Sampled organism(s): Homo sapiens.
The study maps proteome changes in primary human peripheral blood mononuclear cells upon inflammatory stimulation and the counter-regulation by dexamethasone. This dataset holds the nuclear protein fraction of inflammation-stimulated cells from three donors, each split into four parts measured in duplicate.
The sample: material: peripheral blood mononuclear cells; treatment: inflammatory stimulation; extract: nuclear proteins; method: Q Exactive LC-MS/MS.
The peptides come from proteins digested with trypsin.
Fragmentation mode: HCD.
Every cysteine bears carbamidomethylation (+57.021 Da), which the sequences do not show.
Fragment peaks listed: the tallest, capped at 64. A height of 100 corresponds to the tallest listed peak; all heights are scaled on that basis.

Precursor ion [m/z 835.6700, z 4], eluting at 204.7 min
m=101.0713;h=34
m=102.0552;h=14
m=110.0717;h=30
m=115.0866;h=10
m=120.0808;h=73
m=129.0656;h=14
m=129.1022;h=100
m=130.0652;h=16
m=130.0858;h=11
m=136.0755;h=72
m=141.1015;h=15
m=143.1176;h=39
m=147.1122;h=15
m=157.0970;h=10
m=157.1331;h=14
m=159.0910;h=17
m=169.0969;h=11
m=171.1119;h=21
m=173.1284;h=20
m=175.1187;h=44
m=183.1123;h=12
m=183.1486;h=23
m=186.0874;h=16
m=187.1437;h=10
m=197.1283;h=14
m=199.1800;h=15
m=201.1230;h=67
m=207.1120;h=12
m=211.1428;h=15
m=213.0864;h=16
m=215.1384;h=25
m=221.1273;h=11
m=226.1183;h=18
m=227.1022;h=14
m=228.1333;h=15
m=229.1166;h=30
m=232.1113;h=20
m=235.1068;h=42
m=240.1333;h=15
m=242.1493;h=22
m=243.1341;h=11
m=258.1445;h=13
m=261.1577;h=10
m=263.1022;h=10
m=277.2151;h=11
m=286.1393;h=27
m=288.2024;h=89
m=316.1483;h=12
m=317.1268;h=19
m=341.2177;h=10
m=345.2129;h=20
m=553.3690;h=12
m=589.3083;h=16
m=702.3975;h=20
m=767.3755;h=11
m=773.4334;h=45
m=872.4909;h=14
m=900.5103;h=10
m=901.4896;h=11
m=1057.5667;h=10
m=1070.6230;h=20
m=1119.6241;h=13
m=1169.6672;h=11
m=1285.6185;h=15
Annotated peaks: 175.1187: y1; 288.2024: y2; 589.3083: y4; 702.3975: y5; 773.4334: y6; 872.4909: y7; 1057.5667: y9; 171.1119: b2; 143.1176: a2; 240.1333: internal-GVT-H2O; 258.1445: internal-GVT; 316.1483: internal-TVD; 101.0713: imm Q; 102.0552: imm E; 110.0717: imm H; 120.0808: imm F; 136.0755: imm Y; 159.0910: imm W
Suggested sequence: AVQGVTVDPYFHDRVASFYEGQVAIWDLR picked at isotope +1
ID confidence: 0.85
Other candidates: something unlisted (confidence 0.15)
Modifications: none
Backbone bonds with an ion: 8 of 28
Source protein: GATOR2 complex protein MIOS (MIOS, Q9NXC5)
Protein positions: 226-254
Precursor neutral mass: 3338.651 Da (M+1 peak)
Stretches of unproven order: A1-V2, Q3-E20, G21-Q22, W26-D27